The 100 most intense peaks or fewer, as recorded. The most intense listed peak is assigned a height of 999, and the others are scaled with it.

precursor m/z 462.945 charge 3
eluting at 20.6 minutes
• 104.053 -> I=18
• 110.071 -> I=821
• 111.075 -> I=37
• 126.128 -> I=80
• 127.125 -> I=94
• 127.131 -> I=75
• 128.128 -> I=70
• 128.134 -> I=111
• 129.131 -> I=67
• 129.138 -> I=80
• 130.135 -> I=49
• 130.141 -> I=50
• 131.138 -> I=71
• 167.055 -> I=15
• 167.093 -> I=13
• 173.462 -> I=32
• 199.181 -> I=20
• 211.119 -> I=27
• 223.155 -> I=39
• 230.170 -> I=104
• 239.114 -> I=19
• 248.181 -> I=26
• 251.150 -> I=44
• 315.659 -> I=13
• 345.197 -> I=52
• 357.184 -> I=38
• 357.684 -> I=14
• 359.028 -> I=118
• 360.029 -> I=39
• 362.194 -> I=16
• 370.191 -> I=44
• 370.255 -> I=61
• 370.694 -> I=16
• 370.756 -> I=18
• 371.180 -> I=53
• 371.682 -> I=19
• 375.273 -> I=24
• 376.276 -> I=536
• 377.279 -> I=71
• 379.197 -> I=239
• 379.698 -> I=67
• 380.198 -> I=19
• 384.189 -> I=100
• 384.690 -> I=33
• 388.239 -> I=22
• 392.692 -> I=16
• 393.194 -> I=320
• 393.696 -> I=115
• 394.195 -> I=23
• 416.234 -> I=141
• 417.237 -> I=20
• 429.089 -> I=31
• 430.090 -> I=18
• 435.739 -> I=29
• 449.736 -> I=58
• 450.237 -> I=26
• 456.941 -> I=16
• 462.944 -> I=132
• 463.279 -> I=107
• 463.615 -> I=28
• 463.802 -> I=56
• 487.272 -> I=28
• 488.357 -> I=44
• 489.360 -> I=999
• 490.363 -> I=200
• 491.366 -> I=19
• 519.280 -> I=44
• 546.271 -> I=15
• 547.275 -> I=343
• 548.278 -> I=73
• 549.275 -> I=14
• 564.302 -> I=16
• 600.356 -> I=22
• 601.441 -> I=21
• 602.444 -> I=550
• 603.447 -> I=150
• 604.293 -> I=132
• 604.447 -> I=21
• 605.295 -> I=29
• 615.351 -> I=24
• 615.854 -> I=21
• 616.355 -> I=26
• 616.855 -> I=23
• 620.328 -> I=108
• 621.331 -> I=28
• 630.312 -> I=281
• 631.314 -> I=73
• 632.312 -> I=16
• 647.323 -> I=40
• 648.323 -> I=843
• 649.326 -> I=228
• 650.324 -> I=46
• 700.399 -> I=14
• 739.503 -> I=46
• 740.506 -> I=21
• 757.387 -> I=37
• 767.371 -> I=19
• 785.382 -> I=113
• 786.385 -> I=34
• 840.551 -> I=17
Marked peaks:
376.276: y1 +K(+229.16)
489.360: y2 +I
602.444: y3 +L
739.503: y4 +H
370.255: y4++
840.551: y5 +T
345.197: b1 +(+229.16)-D
416.234: b2 +A
547.275: b3 +M
648.323: b4 +T
785.382: b5 +H
393.194: b5++
449.736: b6++ +L
630.312: b4-H2O
767.371: b5-H2O
384.189: b5-H2O++
388.239: a2
519.280: a3
620.328: a4
757.387: a5
456.941: prec-H2O+++
462.944: prec+++
211.119: int TH-CO
223.155: int HL-CO
239.114: int TH
251.150: int HL
104.053: Imm-M
110.071: Imm-H
230.170: cleaved tag
126.128: tag reporter
127.125: tag reporter
127.131: tag reporter
128.128: tag reporter
128.134: tag reporter
129.131: tag reporter
129.138: tag reporter
130.135: tag reporter
130.141: tag reporter
131.138: tag reporter
111.075: Imm-H 13C
370.756: y4++ 13C
377.279: y1 13C
384.690: b5-H2O++ 13C
393.696: b5++ 13C
394.195: b5++ 13C2
417.237: b2 13C
450.237: b6++ 13C
463.279: prec+++ 13C
463.615: prec+++ 13C2
490.363: y2 13C
491.366: y2 13C2
548.278: b3 13C
603.447: y3 13C
604.447: y3 13C2
621.331: a4 13C
631.314: b4-H2O 13C
632.312: b4-H2O 13C2
649.326: b4 13C
650.324: b4 13C2
740.506: y4 13C
786.385: b5 13C
Shortlist:
1. (+229.16)-DAMTHLIK(+229.16) | 0.99
Modified residues: a TMT 6/10/11-plex tag on the N-terminus and a TMT 6/10/11-plex tag on K8
Monoisotopic mass: 1385.8107 Da
Bond coverage: 7 of 7
Protein: Dynein axonemal heavy chain 8 (DNAH8, Q96JB1)
Position in protein: 2797-2804
Observed mass: 1385.813 Da

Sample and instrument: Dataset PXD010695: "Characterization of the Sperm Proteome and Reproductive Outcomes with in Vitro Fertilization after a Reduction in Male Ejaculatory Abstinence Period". The analysed material came from Homo sapiens. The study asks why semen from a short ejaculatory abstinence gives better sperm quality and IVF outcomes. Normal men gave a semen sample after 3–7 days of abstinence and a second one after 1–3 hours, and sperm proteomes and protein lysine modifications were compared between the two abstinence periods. Conditions of this sample: material: sperm from semen; clinical group: normal. Proteins were cut into peptides with trypsin. These are HCD spectra acquired on Orbitrap Fusion.